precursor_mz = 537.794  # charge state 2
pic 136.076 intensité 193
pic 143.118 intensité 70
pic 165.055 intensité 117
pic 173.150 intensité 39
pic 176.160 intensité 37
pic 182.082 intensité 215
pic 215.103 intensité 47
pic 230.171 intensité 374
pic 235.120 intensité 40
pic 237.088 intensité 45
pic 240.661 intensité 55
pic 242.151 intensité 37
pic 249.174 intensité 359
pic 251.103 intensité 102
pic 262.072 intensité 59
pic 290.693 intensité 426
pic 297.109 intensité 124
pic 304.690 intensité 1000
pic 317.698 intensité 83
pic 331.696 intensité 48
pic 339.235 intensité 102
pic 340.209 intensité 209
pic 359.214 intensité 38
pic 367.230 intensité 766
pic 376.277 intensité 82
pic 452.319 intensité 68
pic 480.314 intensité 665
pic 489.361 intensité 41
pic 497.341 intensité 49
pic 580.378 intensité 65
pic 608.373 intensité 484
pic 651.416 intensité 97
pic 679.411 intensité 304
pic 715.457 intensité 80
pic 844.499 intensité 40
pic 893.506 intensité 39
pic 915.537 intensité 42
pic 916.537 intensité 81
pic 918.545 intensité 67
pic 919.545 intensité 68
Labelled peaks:
| m/z | ion |
|---|---|
| 182.082 | y1 +Y |
| 297.109 | y2 +D |
| 367.230 | b1 +[TMT6plex]-H |
| 480.314 | b2 +L |
| 608.373 | b3 +Q |
| 679.411 | b4 +A |
| 340.209 | b4^2 |
| 893.506 | b6 +VD |
| 331.696 | b4-NH3^2 |
| 339.235 | a1 |
| 452.319 | a2 |
| 580.378 | a3 |
| 651.416 | a4 |
| 215.103 | VD internal |
| 242.151 | LQ internal |
| 136.076 | Imm-Y |
| 230.171 | cleaved tag |
Ranked matches:
  [TMT6plex]-HLQAVDY - 0.99
Modified residues: a TMT 6/10/11-plex tag on the N-terminus
Elemental formula: C46[13C]4H76N11[15N]O14
Explained intensity: 56%
Bond coverage: 6 of 6
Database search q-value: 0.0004
Protein's organism: Mus musculus
Specificity: one end was not made by the enzyme

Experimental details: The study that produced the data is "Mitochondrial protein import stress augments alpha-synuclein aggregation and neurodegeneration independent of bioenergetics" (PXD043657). Biological source: Mus musculus. Experimental condition: material: spinal cord, Triton X-100 insoluble fraction; extract: 0.5% Triton X-100 insoluble fraction. The digestion used trypsin. Analysis was carried out on Orbitrap Fusion Lumos.